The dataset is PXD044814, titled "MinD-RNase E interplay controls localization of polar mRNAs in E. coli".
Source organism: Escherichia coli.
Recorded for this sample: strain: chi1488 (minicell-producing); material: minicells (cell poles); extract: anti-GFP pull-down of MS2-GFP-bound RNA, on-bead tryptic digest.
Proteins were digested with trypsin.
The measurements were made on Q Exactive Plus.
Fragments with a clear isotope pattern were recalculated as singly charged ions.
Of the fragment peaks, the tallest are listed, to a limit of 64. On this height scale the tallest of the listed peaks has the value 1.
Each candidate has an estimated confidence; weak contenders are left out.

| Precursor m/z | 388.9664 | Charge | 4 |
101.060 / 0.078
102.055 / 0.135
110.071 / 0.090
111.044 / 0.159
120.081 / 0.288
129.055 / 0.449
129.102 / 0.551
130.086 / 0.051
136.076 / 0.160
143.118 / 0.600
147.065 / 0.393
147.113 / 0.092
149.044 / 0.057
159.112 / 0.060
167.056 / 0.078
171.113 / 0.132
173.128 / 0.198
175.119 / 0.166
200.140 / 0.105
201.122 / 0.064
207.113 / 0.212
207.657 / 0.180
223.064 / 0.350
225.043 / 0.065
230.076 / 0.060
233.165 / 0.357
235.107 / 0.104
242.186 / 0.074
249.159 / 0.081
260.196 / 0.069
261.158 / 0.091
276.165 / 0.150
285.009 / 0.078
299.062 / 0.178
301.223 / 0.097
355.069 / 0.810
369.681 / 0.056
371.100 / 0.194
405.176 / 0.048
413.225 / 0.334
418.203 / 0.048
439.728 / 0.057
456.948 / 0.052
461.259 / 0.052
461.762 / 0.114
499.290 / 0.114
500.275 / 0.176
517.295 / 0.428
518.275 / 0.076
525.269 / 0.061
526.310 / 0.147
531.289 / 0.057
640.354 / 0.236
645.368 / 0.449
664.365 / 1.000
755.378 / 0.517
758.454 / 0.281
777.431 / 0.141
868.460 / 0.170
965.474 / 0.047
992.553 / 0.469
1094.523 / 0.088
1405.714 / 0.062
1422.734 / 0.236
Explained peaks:
ion	m/z
imm(E)	102.055
imm(H)	110.071
y1	175.119
y3(2+)	207.113
b2	242.186
y2	276.165
a3	301.223
y6-17(2+)	369.681
y3	413.225
y4	526.310
y5	640.354
y6	755.378
y7	868.460
y8-17	965.474
y9-17	1094.523
y12-17	1422.734
Top candidate: IKSIENLDNLHTR
Confidence in the match: confident
Other possibilities: none
Modifications: none
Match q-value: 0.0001
Source protein: Tellurite methyltransferase (tehB, P25397)